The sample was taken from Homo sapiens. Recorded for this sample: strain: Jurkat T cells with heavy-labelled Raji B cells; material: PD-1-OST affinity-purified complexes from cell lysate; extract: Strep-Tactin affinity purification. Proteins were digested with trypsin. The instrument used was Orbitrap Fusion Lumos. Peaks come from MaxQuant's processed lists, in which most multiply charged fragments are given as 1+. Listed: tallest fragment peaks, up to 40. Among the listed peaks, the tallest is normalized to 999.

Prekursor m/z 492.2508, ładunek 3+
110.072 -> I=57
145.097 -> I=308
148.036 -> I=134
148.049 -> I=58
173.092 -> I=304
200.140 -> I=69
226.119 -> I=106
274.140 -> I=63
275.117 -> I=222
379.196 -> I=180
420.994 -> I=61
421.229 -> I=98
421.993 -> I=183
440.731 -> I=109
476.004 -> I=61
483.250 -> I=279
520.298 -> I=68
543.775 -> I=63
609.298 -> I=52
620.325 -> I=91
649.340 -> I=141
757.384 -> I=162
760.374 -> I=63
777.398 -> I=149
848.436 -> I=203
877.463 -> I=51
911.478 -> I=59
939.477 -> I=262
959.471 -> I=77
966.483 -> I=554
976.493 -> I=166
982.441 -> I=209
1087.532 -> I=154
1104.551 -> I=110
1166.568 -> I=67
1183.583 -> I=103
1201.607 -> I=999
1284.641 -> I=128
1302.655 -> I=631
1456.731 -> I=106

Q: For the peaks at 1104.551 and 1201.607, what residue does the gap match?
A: A residue mass of 97.053, that of proline (P), matches the observed gap of 97.056.

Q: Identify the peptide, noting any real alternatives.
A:
- TATPQQAQEVHEK(+8) (prob. 0.99)

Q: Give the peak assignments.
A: Imm-H (110.072); a2+ (145.097); b2+ (173.092); internal PQ (226.119); b3+ (274.140); y3+ (421.229); y4+ (520.298); y9-H2O++ (543.775); b6-H2O+ (609.298); y5+ (649.340); y6-NH3+ (760.374); y6+ (777.398); y7+ (848.436); y8-NH3+ (959.471); y8+ (976.493); y9-NH3+ (1087.532); y9+ (1104.551); y10+ (1201.607); y11-H2O+ (1284.641); y11+ (1302.655)

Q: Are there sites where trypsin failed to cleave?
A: Zero missed sites.

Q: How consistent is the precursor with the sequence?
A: The expected m/z is 492.2507, making the error +0.2 ppm.

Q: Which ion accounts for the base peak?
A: mz=1201.607; ion=y10+; description=the last 10 residues (PQQAQEVHEK), charge 1+